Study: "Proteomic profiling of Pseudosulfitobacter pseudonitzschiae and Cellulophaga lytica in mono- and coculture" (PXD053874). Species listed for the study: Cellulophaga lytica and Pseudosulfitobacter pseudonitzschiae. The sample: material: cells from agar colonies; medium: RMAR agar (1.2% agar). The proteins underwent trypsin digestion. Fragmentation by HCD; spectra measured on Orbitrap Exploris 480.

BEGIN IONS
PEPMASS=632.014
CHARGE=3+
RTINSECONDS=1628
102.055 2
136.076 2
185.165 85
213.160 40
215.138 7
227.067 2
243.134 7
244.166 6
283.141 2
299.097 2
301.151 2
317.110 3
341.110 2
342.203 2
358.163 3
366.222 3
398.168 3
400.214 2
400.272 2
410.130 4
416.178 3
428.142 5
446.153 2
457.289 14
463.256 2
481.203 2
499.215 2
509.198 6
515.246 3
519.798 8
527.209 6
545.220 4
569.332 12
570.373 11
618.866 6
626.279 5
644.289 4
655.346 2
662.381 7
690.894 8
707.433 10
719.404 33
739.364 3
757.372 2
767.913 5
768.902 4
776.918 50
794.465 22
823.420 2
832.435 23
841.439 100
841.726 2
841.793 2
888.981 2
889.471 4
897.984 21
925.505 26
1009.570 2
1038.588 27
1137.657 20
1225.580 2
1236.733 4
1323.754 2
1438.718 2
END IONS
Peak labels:
y2 +PK 244.166
y4 +GR 457.289
y5 +L 570.373
y6 +H 707.433
y7 +S 794.465
y8 +M 925.505
y8(2+) 463.256
y9 +L 1038.588
y9(2+) 519.798
y10 +V 1137.657
y10(2+) 569.332
y11 +V 1236.733
y11(2+) 618.866
y12 +S 1323.754
y12(2+) 662.381
y13(2+) +G 690.894
y14(2+) +G 719.404
y15(2+) +D 776.918
y16(2+) +E 841.439
y17(2+) +L 897.984
b2 +VL 213.160
b3 +E 342.203
b8 757.372
y15-H2O(2+) 767.913
y16-H2O(2+) 832.435
y17-H2O(2+) 888.981
y17-NH3(2+) 889.471
b8-H2O 739.364
a2 185.165
internal LE-CO 215.138
internal LE 243.134
internal GGSV 301.151
internal DGGS 317.110
internal LED 358.163
immonium E 102.055
Peptide: VLEDGGSVVLMSHLGRPK 0.99
Modified residues: none; Elemental formula: C82H140N24O25S; Explained intensity: 87%; Protein match: Phosphoglycerate kinase (pgk, F0RHC6); Organism: Cellulophaga lytica; Measured neutral mass: 1893.020 Da; Residues the ladder does not order: G15-R16, P17-K18